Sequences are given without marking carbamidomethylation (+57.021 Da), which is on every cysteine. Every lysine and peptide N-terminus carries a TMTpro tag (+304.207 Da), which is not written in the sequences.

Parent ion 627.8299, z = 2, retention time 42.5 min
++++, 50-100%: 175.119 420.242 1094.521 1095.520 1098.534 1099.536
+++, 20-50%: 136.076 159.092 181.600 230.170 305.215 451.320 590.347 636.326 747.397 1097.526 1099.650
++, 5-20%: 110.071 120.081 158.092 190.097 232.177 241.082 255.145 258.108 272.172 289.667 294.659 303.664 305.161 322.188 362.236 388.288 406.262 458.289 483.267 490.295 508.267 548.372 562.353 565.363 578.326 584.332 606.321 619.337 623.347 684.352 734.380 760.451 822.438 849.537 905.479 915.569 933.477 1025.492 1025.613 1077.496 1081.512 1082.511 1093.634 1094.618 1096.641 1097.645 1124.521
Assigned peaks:
| m/z | ion |
|---|---|
| 175.119 | y1 |
| 322.188 | y2 |
| 508.267 | y3 |
| 636.326 | y4 |
| 362.236 | b1 |
| 490.295 | b2 |
| 619.337 | b3 |
| 747.397 | b4 |
| 933.477 | b5 |
| 158.092 | y1-NH3 |
| 305.161 | y2-NH3 |
| 905.479 | a5 |
| 120.081 | immonium F |
| 159.092 | immonium W |
| 305.215 | tag ion |
Peptide call: GQEQWFR (confidence 99%)
Chemical formula: C51[13C]7H84N14[15N]2O15
Theoretical neutral mass: 1253.6478 Da
Precursor error: -2.0 ppm
Share of listed intensity explained: 24%
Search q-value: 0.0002
Observed mass: 1253.645 Da

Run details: The sample material stems from Mus musculus. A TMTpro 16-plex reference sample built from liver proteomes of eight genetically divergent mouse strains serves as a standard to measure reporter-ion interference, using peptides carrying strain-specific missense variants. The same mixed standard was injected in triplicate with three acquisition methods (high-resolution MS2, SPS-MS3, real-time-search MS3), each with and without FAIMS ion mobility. Sample conditions: material: liver; mixed channels: liver from 8 mouse strains (129S1/SvImJ, A/J, C57BL/6J, CAST/EiJ, NOD/ShiLtJ, NZO/HlLtJ, PWK/PhJ, WSB/EiJ). Enzyme used for proteolysis: trypsin. Run on Orbitrap Eclipse, fragmented with HCD.